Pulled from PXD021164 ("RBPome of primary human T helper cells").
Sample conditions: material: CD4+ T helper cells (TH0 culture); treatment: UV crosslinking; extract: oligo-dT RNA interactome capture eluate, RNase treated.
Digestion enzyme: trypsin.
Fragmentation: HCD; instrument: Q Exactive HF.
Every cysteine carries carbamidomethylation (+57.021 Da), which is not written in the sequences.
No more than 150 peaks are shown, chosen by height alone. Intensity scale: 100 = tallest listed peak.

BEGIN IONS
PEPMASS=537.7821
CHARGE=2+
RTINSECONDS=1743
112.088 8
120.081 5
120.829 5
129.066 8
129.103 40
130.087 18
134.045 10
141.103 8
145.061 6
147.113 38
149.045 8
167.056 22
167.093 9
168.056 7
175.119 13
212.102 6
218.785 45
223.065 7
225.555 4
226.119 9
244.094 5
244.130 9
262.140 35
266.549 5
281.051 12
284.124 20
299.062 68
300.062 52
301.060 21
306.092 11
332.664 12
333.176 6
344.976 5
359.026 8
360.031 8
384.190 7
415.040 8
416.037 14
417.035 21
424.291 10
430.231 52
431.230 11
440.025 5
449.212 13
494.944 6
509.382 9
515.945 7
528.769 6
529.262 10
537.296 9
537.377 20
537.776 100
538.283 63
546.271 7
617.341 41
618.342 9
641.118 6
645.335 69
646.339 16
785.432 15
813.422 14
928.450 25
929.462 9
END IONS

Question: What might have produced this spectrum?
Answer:
1) RYEPVPADK (99%)

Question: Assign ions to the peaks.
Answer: 147.113 y(1), 262.140 y(2), 333.176 y(3), 430.231 y(4), 449.212 b(3), 546.271 b(4), 645.335 b(5), 813.422 b(7), 928.450 b(8), 129.103 y(1)-H2O, 130.087 y(1)-NH3, 244.130 y(2)-H2O, 617.341 a(5), 785.432 a(7), 528.769 precursor-H2O 2+, 529.262 precursor-NH3 2+, 284.124 internal-PAD, 112.088 imm(R-NH3), 431.230 y(4) M+1, 618.342 a(5) M+1, 646.339 b(5) M+1

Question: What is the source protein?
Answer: Shiftless antiviral inhibitor of ribosomal frameshifting protein (SHFL, Q9NUL5), residues 138 to 146.

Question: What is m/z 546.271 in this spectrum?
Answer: m/z 546.271 = b(4); the first 4 residues (RYEP), charge 1+.

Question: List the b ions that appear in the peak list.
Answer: b3, b4, b5, b7 and b8.

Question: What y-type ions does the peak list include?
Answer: y1, y2, y3 and y4.